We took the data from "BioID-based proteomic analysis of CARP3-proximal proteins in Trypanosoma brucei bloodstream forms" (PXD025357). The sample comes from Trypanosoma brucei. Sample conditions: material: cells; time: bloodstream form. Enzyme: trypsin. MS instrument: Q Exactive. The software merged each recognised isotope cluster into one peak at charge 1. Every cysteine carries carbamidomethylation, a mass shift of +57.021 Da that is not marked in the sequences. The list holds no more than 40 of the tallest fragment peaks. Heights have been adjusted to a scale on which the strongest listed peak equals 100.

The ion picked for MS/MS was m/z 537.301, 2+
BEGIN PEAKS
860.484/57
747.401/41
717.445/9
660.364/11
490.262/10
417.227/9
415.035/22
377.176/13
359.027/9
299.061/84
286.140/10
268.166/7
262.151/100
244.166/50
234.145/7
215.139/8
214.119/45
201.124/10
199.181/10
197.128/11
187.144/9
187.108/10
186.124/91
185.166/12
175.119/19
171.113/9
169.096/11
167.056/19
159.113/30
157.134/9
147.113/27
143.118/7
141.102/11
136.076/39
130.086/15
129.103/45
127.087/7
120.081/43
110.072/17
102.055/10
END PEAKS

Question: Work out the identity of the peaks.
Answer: 143.118 internal AV-CO, 171.113 internal AV, 175.119 y1, 186.124 a2, 201.124 internal IS, 214.119 b2, 262.151 y2, 377.176 y3, 490.262 y4, 660.364 y6, 747.401 y7, 860.484 y8

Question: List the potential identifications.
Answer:
* NVISAVLN[Deamidated]SR, probability 0.99

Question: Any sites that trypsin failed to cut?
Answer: None were missed.

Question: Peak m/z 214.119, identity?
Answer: The ion at m/z 214.119 is b2, corresponding to the first 2 residues (NV), charge 1+.

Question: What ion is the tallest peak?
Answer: The peak at m/z 262.151 is assigned to y2, which represents the last 2 residues (SR), charge 1+.

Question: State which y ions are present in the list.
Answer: y1, y2, y3, y4, y6, y7 and y8.